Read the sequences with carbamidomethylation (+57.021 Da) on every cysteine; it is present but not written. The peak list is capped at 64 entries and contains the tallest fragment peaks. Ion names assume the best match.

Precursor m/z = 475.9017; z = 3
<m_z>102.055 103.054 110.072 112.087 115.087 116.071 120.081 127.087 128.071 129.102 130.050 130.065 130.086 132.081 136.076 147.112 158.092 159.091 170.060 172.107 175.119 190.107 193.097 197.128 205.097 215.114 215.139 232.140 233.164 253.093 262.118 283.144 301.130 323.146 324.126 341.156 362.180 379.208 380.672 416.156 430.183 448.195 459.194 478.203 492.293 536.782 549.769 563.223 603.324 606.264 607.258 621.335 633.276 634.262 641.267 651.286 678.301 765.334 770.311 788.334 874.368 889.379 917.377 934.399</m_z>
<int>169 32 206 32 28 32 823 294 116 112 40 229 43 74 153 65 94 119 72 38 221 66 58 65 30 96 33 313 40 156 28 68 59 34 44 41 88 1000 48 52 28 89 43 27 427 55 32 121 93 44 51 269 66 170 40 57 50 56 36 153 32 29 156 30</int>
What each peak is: 379.208 y3; 120.081 imm. F; 492.293 y4; 232.140 y2; 621.335 y5; 175.119 y1; 110.072 imm. H; 102.055 imm. E; 917.377 b7-17; 253.093 int(HD); 136.076 imm. Y; 788.334 b6-17; 215.114 y2-17; 158.092 y1-17; 603.324 y5-18; 362.180 y3-17; 190.107 y3(2+); 301.130 int(YH); 536.782 y9(2+); 416.156 int(YHD); 459.194 b7-17(2+); 112.087 imm. R-17; 934.399 b7; 205.097 int(FG)
Leading candidate: [Carbamyl]-FYHDAKEIFGR, tentative; FYHDAK[Carbamyl]EIFGR, speculative
The site of the modification is ambiguous.
Protein's organism: Homo sapiens
Precursor neutral mass: 1424.683 Da

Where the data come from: Sample species: Homo sapiens. Experimental condition: strain: LoVo. Proteolysis was carried out with trypsin. Fragmentation by HCD.